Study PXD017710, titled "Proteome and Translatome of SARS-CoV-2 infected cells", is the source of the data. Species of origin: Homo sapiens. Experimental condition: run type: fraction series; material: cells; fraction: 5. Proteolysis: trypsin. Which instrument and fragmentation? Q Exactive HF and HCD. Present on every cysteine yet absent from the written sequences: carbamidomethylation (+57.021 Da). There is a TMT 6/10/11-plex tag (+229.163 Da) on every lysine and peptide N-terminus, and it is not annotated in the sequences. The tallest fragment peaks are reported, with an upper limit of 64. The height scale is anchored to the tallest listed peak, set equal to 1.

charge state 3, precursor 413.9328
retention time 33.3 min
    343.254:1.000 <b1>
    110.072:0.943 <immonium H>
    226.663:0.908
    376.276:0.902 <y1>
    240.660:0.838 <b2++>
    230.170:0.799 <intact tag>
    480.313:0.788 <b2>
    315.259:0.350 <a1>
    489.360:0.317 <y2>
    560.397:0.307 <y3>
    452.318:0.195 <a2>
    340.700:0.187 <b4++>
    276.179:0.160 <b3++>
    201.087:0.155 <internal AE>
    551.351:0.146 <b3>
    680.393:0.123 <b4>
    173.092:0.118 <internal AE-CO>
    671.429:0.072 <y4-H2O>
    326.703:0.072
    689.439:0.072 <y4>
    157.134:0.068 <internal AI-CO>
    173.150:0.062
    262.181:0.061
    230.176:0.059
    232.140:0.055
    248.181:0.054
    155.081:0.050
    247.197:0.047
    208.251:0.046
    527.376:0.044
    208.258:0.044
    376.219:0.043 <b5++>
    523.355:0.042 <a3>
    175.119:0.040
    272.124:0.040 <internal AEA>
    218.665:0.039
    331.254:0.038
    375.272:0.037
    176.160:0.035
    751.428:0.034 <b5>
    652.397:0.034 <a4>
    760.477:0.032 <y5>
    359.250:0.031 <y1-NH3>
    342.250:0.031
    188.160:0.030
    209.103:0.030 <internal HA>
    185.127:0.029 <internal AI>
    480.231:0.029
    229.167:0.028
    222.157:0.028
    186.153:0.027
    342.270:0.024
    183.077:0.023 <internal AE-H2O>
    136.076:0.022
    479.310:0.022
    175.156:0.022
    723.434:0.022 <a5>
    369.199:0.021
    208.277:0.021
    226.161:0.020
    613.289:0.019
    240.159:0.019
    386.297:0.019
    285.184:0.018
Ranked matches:
1. LHAEAIK, 99%
Mods: only the fixed ones | Molecular formula: C51[13C]8H100N12[15N]2O14 | Theoretical neutral mass: 1238.7753 Da | Error: +1.1 ppm | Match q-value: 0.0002 | Protein: Large ribosomal subunit protein mL40 (MRPL40, Q9NQ50) | Species: Homo sapiens